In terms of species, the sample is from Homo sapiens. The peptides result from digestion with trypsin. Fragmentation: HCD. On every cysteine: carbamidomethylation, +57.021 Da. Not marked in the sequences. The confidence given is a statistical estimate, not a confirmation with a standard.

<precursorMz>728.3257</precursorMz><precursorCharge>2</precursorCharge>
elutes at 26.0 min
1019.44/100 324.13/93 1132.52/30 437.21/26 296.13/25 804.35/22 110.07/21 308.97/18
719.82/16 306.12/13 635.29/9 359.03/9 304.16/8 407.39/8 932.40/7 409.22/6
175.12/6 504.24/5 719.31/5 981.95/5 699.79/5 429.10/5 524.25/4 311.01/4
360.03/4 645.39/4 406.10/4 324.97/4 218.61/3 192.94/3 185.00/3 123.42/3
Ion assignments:
  175.12 y(1)
  304.16 y(2)
  504.24 y(4)
  804.35 y(7)
  932.40 y(8)
  1019.44 y(9)
  1132.52 y(10)
  635.29 y(11)++
  324.13 b(3)
  437.21 b(4)
  524.25 b(5)
  306.12 b(3)-H2O
  296.13 a(3)
  719.82 parent-NH3++
  110.07 imm H
Potential peptides:
* [Acetyl]-GSHISQGNEAEER: high, 99%
Modified residues: acetylation on the N-terminus
Theoretical neutral mass: 1454.6386 Da
Mass error: -1.2 ppm
Matched intensity: 81%
Protein match: BRCA1-A complex subunit RAP80 (UIMC1, Q96RL1)
Taxon: Homo sapiens
Order not shown by the fragments: G1-S2, G7-E9, A10-E11